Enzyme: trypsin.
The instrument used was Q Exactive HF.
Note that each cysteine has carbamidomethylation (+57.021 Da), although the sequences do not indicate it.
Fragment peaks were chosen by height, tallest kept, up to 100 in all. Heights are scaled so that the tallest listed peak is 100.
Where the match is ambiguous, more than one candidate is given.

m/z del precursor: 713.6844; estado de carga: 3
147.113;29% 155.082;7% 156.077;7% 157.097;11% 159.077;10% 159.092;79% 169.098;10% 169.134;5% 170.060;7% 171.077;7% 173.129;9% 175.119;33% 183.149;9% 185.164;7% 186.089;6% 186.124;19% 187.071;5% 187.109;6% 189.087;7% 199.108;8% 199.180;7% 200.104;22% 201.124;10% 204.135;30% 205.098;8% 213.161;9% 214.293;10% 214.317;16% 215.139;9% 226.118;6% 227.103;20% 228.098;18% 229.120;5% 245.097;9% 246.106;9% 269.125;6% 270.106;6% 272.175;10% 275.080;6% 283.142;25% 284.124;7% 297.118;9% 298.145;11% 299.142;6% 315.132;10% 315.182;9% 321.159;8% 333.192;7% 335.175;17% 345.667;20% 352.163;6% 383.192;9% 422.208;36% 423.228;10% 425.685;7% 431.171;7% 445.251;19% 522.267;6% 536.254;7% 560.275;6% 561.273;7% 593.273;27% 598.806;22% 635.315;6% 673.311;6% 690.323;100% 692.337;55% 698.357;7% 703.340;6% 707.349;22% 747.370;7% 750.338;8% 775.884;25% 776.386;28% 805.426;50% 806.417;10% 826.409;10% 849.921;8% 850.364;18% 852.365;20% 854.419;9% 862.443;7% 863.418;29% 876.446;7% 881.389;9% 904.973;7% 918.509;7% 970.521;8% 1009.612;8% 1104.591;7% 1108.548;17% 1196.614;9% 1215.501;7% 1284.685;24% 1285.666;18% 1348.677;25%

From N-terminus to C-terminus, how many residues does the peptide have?
Peptide length = 20 residues.

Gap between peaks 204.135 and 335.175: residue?
Measured gap 131.040 versus residue mass 131.040: a match to methionine (M).

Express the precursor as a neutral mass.
Subtract 1.00728 from the m/z and multiply the result by 3: 2138.031 Da.

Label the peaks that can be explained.
y(1) +K 147.113, y(2) +G 204.135, y(3) +M 335.175, y(4) +S 422.208, y(6) +NV 635.315, y(7) +G 692.337, y(8) +L 805.426, y(9) +L 918.509, y(10) +W 1104.591, y(12) +PM(ox) 1348.677, b(3) +SGT 246.106, y(2)-H2O 186.124, y(2)-NH3 187.109, y(12)-CH4SO 1284.685, b(3)-H2O 228.098, b(4)-H2O 315.132, immonium W 159.092

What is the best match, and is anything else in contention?
1. SGTSGSWKPM(ox)WLLGNVSMGK 99%